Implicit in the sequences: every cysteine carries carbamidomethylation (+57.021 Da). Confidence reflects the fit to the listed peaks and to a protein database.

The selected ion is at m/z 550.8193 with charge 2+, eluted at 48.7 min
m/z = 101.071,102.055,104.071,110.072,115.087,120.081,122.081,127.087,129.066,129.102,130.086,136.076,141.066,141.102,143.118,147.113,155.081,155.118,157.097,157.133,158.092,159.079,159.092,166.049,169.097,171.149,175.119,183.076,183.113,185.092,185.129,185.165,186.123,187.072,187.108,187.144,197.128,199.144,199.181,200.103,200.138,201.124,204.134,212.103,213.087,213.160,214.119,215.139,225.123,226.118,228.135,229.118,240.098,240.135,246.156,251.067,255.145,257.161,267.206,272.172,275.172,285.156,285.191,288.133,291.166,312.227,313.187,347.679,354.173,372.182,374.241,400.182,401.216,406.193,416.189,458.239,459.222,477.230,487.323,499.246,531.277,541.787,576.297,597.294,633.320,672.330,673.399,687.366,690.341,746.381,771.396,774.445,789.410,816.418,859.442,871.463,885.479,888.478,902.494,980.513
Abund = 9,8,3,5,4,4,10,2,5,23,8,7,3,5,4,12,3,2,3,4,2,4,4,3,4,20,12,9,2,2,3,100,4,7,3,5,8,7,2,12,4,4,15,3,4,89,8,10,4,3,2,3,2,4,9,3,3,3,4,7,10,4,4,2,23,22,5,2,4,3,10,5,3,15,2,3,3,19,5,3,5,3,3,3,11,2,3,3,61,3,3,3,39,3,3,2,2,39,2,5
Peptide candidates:
1) VIVVGGVADSGK | 99%
PTMs: none | Precursor mass error: +0.3 ppm | Share of listed intensity explained: 63% | Bonds covered: 10 of 11 | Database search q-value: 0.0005 | Precursor neutral mass: 1099.624 Da | Residues the ladder does not order: V1-I2
What each peak is:
ion	m/z
y1-H2O	129.102
y1-NH3	130.086
y1	147.113
internal VG	157.097
internal VV-CO	171.149
a2	185.165
y2-H2O	186.123
internal AD	187.072
y2-NH3	187.108
internal VV	199.144
y2	204.134
b2	213.160
internal VGG	214.119
internal GVA	228.135
internal GGVA	285.156
y3	291.166
b3	312.227
internal VVGG	313.187
y4	406.193
y5-H2O	459.222
y5	477.230
y6	576.297
y7	633.320
y8-H2O	672.330
y8	690.341
y9-H2O	771.396
y9	789.410
y10	888.478

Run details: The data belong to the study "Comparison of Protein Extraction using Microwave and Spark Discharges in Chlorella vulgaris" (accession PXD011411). Sample origin: Chlorella vulgaris. Sample details: material: whole cells; treatment: spark discharge; extract: pellet; time: directly processed. enzyme=trypsin. Measured on Q Exactive (HCD).